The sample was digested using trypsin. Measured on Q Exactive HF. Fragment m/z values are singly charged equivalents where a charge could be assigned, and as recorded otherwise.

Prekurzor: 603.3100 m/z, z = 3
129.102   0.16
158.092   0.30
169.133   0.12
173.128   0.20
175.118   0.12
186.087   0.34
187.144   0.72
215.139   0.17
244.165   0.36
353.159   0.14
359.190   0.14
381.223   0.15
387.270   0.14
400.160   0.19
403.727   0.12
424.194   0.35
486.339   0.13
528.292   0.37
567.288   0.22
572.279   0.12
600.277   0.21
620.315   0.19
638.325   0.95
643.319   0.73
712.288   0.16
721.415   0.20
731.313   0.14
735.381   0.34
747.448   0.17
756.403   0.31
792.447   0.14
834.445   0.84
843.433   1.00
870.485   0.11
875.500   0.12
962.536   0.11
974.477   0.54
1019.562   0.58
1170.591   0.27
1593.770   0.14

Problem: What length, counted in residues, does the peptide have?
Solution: Residue count: 17.

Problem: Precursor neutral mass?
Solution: By the relation M = (m/z − 1.00728) × 3, M is 1806.908 Da.

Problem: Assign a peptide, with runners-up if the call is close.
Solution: TISGHAAPVMSIDFHPK, 0.99

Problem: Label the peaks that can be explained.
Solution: [(129.102, "y1-H2O"), (187.144, "a2"), (215.139, "b2"), (244.165, "y2"), (353.159, "int SGHA"), (359.190, "b4"), (381.223, "y3"), (400.160, "int DFH"), (528.292, "y4"), (567.288, "b6"), (620.315, "b7-H2O"), (638.325, "b7"), (643.319, "y5"), (735.381, "b8"), (756.403, "y6"), (834.445, "b9"), (843.433, "y7"), (974.477, "y8"), (1170.591, "y10"), (1593.770, "y15")]

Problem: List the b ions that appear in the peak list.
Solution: b2, b4, b6, b7, b8 and b9.

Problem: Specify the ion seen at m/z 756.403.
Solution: Peak at m/z 756.403, assigned y6: the last 6 residues (IDFHPK), charge 1+.

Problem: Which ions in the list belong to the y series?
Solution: y2, y3, y4, y5, y6, y7, y8, y10 and y15.

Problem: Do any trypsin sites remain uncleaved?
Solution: The peptide contains none.